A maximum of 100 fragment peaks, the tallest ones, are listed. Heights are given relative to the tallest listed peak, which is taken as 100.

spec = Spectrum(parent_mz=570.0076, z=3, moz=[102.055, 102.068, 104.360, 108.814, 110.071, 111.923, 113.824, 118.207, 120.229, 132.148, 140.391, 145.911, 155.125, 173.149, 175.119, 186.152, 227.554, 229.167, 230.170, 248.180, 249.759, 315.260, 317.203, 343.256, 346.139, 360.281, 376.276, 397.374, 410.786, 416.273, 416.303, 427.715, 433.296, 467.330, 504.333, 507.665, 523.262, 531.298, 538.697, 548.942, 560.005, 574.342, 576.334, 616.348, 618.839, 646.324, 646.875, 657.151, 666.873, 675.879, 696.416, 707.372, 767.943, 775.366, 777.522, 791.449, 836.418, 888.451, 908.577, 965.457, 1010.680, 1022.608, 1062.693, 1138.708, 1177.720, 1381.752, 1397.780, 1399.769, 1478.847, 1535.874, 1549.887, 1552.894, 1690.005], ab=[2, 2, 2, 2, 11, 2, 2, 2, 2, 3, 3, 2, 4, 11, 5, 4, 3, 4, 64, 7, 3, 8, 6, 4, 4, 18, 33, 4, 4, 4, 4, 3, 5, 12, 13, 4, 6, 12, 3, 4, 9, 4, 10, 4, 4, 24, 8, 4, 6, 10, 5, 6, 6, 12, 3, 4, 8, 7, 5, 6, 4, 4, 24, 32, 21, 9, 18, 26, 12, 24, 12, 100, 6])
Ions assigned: y1 +K[+229.1629] at 376.276; y3^2+ +SK[+229.1629] at 410.786; y4^2+ +L at 467.330; y5 +E at 1062.693; y6 +D at 1177.720; y7^2+ +D at 646.875; y8^2+ +V at 696.416; b1 +[+229.1629]-S at 317.203; b2 +V at 416.273; b3 +D at 531.298; b4 +D at 646.324; b5 +E at 775.366; b6 +L at 888.451; b8^2+ +SK[+229.1629] at 666.873; imm. E at 102.055; whole tag at 230.170
Best candidate: [+229.1629]-SVDDELSK[+229.1629]K[+229.1629] (99%)
Molecular formula: C66[13C]12H133N14[15N]3O24; Calculated monoisotopic mass: 1707.0023 Da; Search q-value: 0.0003; Protein match: Protein phosphatase 1 regulatory inhibitor subunit 2 (PPP1R2, A0A8C0TYC8); Residues: 35-43

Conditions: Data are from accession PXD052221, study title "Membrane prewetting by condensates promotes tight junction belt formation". In terms of species, the sample is from Canis lupus familiaris. Sample details: strain: MDCK-II. Protease: trypsin. Note that the instrument was Orbitrap Fusion Lumos.